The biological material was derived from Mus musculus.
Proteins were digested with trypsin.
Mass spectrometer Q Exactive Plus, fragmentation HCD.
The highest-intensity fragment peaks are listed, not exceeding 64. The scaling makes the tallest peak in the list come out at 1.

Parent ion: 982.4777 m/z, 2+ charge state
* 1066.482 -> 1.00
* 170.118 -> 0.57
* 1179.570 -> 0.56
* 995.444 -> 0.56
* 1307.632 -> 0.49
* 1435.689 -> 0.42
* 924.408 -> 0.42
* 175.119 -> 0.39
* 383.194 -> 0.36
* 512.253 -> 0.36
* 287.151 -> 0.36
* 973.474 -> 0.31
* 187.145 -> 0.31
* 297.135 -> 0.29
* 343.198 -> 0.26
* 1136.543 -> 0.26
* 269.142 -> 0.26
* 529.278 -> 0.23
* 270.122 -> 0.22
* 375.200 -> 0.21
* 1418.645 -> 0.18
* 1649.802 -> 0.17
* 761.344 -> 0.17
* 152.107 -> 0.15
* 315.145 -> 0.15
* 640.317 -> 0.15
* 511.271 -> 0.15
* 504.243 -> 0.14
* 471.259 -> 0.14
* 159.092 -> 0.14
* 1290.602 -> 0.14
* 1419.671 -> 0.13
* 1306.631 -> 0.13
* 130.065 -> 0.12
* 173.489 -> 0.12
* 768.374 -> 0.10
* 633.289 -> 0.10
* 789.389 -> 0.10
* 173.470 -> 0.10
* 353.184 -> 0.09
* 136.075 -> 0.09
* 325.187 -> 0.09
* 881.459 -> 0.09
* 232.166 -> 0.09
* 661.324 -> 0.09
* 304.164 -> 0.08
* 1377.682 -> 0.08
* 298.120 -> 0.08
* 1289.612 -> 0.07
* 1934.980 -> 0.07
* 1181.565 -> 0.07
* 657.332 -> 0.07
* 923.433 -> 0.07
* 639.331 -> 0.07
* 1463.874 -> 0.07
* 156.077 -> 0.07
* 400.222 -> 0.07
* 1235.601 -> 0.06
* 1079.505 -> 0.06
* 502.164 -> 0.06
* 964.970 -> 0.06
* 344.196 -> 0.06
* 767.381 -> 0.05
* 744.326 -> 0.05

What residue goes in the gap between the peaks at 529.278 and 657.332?
The difference is 128.054, which corresponds to glutamine (Q), residue mass 128.059.

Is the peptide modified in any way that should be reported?
Yes - hydroxyisobutyrylation on K3.

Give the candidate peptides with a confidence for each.
QWK(hib)QQLAAYQEEAER, probability 0.90

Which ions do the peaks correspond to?
136.08,imm(Y)
159.09,imm(W)
175.12,y1
287.15,a2
297.14,b2-H2O
298.12,b2-NH3
304.16,y2
315.15,b2
343.20,int(K(hib)Q)
375.20,y3
471.26,int(K(hib)QQ)
504.24,y4
511.27,b3-H2O
512.25,b3-NH3
529.28,b3
633.29,y5
639.33,b4-H2O
640.32,b4-NH3
657.33,b4
744.33,y6-NH3
761.34,y6
767.38,b5-H2O
768.37,b5-NH3
881.46,b6-NH3
924.41,y7
973.47,prec-H2O^2+
995.44,y8
1066.48,y9
1179.57,y10
1289.61,y11-H2O
1290.60,y11-NH3
1307.63,y11
1418.65,y12-NH3
1435.69,y12
1649.80,y13

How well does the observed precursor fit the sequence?
With a calculated m/z of 982.4791, the error comes to -1.4 ppm.

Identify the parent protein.
Homer protein homolog 1 (Homer1, Q9Z2Y3), residues 222 to 236.

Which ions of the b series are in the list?
b2, b3 and b4.